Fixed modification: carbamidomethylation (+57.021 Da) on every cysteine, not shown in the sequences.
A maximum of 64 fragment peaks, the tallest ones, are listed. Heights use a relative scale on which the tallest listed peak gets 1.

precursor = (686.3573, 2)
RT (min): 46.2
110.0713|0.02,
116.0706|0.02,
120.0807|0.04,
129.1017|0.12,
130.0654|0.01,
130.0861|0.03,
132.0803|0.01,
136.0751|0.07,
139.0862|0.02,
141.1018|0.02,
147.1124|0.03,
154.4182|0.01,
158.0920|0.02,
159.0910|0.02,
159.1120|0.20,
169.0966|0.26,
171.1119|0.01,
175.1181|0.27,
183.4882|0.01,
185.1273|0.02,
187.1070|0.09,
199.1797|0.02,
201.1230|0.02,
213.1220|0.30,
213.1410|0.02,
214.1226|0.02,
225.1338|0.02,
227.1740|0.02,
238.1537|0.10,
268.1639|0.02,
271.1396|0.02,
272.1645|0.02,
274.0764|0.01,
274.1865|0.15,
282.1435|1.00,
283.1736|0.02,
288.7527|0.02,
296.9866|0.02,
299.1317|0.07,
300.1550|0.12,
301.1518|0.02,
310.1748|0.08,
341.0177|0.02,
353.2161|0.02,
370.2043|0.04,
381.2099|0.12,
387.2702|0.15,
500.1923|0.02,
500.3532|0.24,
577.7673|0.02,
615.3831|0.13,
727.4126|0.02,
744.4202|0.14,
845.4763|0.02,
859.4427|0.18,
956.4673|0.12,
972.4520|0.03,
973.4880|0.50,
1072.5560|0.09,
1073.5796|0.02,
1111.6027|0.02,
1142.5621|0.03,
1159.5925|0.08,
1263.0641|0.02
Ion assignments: 175.1181 [y1+ +R], 274.1865 [y2+ +V], 387.2702 [y3+ +L], 500.3532 [y4+ +L], 615.3831 [y5+ +D], 744.4202 [y6+ +E], 859.4427 [y7+ +D], 973.4880 [y8+ +N], 1072.5560 [y9+ +V], 1159.5925 [y10+ +S], 213.1220 [b2+ +(+42.01)-AV], 300.1550 [b3+ +S], 158.0920 [y1-NH3+], 956.4673 [y8-NH3+], 1142.5621 [y10-NH3+], 282.1435 [b3-H2O+], 381.2099 [b4-H2O+], 185.1273 [a2+], 159.1120 [int. VS-CO], 169.0966 [int. VS-H2O], 187.1070 [int. VS], 199.1797 [int. LL-CO], 227.1740 [int. LL], 301.1518 [int. SVN]
What it could be: {"(+42.01)-AVSVNDEDLLVR": "99%"}
Chemical formula: C58H98N16O22
Theoretical neutral mass: 1370.7042 Da
Precursor error: -3.0 ppm
Cleavages seen: 10 of 11
Protein match: Fibronectin type 3 and ankyrin repeat domains protein 1 (FANK1, Q8TC84)
Protein's organism: Homo sapiens
Precursor neutral mass: 1370.700 Da
Order taken from the database: A1-V2

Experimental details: Species of origin: Homo sapiens. Protein digestion was performed with trypsin. Which fragmentation method? HCD.